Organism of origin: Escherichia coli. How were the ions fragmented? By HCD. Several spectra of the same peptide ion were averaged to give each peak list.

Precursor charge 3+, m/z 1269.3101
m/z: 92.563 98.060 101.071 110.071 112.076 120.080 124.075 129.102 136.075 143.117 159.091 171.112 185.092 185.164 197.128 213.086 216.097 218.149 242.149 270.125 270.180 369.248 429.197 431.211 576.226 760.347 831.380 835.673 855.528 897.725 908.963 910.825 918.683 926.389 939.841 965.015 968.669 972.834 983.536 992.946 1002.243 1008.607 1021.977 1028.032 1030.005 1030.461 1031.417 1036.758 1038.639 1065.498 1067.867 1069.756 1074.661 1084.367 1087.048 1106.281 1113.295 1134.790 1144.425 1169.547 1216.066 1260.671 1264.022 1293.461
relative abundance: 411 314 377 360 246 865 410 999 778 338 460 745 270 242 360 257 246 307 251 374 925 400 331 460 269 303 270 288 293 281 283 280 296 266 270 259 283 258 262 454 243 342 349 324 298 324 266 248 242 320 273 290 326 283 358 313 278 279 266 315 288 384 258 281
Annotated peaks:
y2 218.149
y12 1260.671
b2 171.112
b3 270.180
b4 369.248
y17-NH3^2 908.963
a2 143.117
internal TTEP 429.197
internal PDYEA 576.226
Q immonium 101.071
F immonium 120.080
Y immonium 136.075
Top candidate: AVVVIDEN[Deamidated]DN[Deamidated]VIFSQLVDEITTEPDYEAALAVLKA, probability 0.55